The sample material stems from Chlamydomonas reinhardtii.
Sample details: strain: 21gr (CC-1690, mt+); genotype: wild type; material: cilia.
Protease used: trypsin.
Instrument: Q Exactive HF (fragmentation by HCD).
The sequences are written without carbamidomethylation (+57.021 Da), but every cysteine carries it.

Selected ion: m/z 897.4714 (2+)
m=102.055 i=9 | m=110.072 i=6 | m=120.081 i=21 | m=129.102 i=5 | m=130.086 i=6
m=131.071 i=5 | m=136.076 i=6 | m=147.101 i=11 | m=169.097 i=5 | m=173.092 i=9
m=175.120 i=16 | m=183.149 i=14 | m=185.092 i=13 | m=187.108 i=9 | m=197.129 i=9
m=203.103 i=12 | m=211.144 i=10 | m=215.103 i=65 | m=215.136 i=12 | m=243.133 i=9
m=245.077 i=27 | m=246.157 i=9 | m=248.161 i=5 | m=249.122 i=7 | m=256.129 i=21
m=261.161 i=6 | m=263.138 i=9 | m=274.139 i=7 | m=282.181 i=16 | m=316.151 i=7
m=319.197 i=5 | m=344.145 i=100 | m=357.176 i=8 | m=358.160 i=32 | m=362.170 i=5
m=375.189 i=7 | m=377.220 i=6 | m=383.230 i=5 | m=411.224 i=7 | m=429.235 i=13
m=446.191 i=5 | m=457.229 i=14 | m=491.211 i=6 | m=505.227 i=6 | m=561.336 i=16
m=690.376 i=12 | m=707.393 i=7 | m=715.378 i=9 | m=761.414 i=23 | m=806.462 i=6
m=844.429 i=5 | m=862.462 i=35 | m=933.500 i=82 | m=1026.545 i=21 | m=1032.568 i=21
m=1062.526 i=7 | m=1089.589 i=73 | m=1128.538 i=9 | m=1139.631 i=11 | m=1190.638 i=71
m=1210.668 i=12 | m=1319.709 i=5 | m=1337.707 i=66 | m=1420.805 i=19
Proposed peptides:
#1 VDEIFTGVATAETTLAR | high
Modifications: none; Theoretical neutral mass: 1792.9207 Da; Precursor mass error: +4.2 ppm; Backbone bonds with an ion: 13 of 16; Protein: Uncharacterized protein (CHLRE_14g611100v5, A0A2K3CX87); Residues: 209-225; Taxon: Chlamydomonas reinhardtii; Neutral mass: 1792.928 Da; Stretches of unproven order: V1-D2, T13-L15
Ion assignments: 175.120 y1+ +R, 246.157 y2+ +A, 561.336 y5+ +TTL, 690.376 y6+ +E, 761.414 y7+ +A, 862.462 y8+ +T, 933.500 y9+ +A, 1032.568 y10+ +V, 1089.589 y11+ +G, 1190.638 y12+ +T, 1337.707 y13+ +F, 215.103 b2+ +VD, 344.145 b3+ +E, 457.229 b4+ +I, 187.108 a2+, 316.151 a3+, 429.235 a4+, 173.092 internal AT, 185.092 internal TT-H2O, 203.103 internal TT, 243.133 internal EI, 245.077 internal DE, 249.122 internal FT, 261.161 internal IF, 358.160 internal DEI, 505.227 internal DEIF, 102.055 E immonium, 120.081 F immonium